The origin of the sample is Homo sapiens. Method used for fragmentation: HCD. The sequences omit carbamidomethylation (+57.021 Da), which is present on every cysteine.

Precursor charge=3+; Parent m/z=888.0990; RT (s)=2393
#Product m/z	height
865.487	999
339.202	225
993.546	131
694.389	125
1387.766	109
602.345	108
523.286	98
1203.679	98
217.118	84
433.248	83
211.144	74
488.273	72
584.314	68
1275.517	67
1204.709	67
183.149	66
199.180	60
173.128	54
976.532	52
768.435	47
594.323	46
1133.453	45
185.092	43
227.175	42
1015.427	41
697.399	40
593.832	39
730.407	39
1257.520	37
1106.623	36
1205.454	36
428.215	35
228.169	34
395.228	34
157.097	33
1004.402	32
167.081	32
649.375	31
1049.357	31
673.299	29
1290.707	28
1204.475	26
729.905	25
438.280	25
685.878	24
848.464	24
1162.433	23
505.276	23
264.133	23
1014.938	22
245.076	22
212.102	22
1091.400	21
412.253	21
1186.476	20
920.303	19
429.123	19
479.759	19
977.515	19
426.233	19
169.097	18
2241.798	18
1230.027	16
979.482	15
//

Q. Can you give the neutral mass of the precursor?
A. The expression (m/z − 1.00728) × 3 evaluates to 2661.275 Da.

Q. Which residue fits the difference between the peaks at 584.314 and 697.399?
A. Peak-to-peak difference 113.085; matches leucine or isoleucine (L/I), residue mass 113.084.

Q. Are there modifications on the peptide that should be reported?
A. No, there is none to report.

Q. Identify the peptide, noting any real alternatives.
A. LLEDSDSEDEAAPSPLQPALRPNPT (0.99)

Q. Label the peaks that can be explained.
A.
* 157.097 = int. PS-CO
* 167.081 = int. PS-H2O
* 169.097 = int. AP
* 183.149 = int. PL-CO
* 185.092 = int. PS
* 199.180 = a2
* 211.144 = int. PL
* 212.102 = int. PN
* 217.118 = y2
* 227.175 = b2
* 245.076 = int. ED
* 339.202 = int. PLQ
* 395.228 = int. PSPL
* 426.233 = int. SPLQ
* 428.215 = y4
* 433.248 = y8++
* 438.280 = int. PALR
* 488.273 = y9-H2O++
* 523.286 = int. PSPLQ
* 584.314 = y5
* 593.832 = y11-NH3++
* 602.345 = y11++
* 649.375 = int. PALRPN
* 673.299 = b6
* 685.878 = y13-NH3++
* 694.389 = y13++
* 697.399 = y6
* 729.905 = y14++
* 730.407 = y14++ isotope
* 768.435 = y7
* 848.464 = y8-NH3
* 865.487 = y8
* 993.546 = y9
* 1004.402 = b9
* 1106.623 = y10
* 1133.453 = b10
* 1186.476 = b11-H2O
* 1203.679 = y11
* 1204.475 = b11
* 1257.520 = b12-H2O
* 1275.517 = b12
* 1290.707 = y12
* 1387.766 = y13

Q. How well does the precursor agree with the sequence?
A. A theoretical m/z of 888.0996 puts the error at -0.7 ppm.